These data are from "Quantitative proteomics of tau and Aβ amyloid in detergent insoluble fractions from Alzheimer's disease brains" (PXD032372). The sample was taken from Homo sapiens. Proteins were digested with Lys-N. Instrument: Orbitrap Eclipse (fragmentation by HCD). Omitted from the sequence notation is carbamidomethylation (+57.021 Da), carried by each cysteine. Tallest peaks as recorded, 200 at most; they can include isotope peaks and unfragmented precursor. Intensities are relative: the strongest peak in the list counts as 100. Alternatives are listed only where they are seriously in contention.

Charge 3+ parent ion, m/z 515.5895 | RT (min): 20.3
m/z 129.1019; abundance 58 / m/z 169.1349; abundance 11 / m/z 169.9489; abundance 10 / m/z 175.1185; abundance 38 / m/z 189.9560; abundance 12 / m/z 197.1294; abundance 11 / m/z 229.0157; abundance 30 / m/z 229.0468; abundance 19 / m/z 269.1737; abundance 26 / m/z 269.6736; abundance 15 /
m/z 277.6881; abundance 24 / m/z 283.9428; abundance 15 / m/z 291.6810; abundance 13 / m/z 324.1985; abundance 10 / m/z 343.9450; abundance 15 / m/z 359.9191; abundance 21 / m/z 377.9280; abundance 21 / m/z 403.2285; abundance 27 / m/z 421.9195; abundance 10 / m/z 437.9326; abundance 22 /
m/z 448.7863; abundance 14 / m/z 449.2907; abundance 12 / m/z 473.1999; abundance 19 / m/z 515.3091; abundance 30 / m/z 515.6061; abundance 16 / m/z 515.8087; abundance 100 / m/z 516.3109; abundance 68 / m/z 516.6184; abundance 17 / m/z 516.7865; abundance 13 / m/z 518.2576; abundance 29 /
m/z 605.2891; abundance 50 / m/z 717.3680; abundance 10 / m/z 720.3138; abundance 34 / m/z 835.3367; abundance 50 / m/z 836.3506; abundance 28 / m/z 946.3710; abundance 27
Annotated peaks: y1 (175.1185), y3 (403.2285), y4 (518.2576), y5 (605.2891), y6 (720.3138), y7 (835.3367), b2^2 (129.1019), b5^2 (291.6810), y8-NH3 (946.3710), y8-H2O^2 (473.1999), internal PV-CO (169.1349), internal PV (197.1294)
First choice: KKEPVQDDSDLDR
Reliability: 0.99
PTMs: none
Monoisotopic mass: 1543.7478 Da
Backbone bonds with an ion: 8 of 12
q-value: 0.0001
Measured neutral mass: 1543.747 Da
Order not shown by the fragments: E3-V5, L11-D12